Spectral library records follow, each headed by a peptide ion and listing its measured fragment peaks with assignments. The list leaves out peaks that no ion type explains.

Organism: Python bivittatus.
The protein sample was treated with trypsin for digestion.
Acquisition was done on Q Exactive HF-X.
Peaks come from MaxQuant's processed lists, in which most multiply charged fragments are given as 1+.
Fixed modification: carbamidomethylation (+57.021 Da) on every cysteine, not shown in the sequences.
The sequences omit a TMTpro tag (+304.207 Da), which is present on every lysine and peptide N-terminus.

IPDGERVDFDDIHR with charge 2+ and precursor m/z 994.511
110.072 2 immonium H
158.092 1 y(1)-NH3+
175.119 18 y(1)+
295.151 1 y(2)-NH3+
305.214 4 tag ion
312.178 2 y(2)+
390.303 5 a(1)+
418.298 12 b(1)+
425.262 18 y(3)+
523.262 1 y(4)-NH3+
540.289 14 y(4)+
630.378 7 b(3)+
802.384 10 y(6)+
917.412 1 y(7)+
985.507 8 p-H2O++
1016.477 1 y(8)+
1172.580 2 y(9)+
1186.639 10 b(8)+
1341.620 3 y(11)-NH3+
1358.644 27 y(11)+
1448.734 10 b(10)+
1553.698 3 y(13)-NH3+
1563.761 16 b(11)+
1570.724 4 y(13)+
1676.837 1 b(12)+
1785.909 2 a(13)+
1813.902 7 b(13)+
1988.014 100 p+
Match probability: 99%

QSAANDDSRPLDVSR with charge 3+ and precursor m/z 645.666
112.087 5 immonium R-NH3
158.092 7 y(1)-NH3+
175.119 27 y(1)+
244.140 4 y(2)-H2O+
245.124 6 y(2)-NH3+
262.151 5 y(2)+
305.214 3 tag ion
326.170 4 internal PLD
343.209 4 y(3)-H2O+
361.219 56 y(3)+
433.273 9 b(1)+
476.246 6 y(4)+
520.305 7 b(2)+
589.331 3 y(5)+
591.342 9 b(3)+
662.380 7 b(4)+
668.373 3 y(6)-H2O+
686.383 44 y(6)+
776.420 2 b(5)+
825.456 4 y(7)-NH3+
872.419 3 b(14)-NH3++
911.505 4 y(8)-H2O+
912.490 6 y(8)-NH3+
929.516 89 y(8)+
1006.476 18 b(7)+
1027.519 3 y(9)-NH3+
1044.543 20 y(9)+
1249.608 5 b(9)+
1327.621 3 y(12)-NH3+
1344.650 2 y(12)+
1485.695 3 y(14)-NH3+
1502.713 6 y(14)+
1574.772 29 b(12)+
1934.984 100 p+
Match probability: 99%

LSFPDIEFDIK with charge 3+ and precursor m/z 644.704
120.081 37 immonium F
185.092 3 internal PD-CO
213.087 34 internal PD
235.108 4 internal SF
243.134 5 internal IE
263.103 6 internal FD
305.214 8 tag ion
326.171 7 internal PDI
390.304 4 a(1)+
418.298 18 b(1)+
451.320 87 y(1)+
455.213 7 internal PDIE
487.320 6 b(2)-H2O+
505.331 27 b(2)+
564.404 43 y(2)+
624.404 12 a(3)+
634.389 17 b(3)-H2O+
652.399 68 b(3)+
679.431 32 y(3)+
826.500 19 y(4)+
864.479 100 b(5)+
955.542 5 y(5)+
977.562 7 b(6)+
1106.605 15 b(7)+
1368.702 3 b(9)+
Match probability: 99%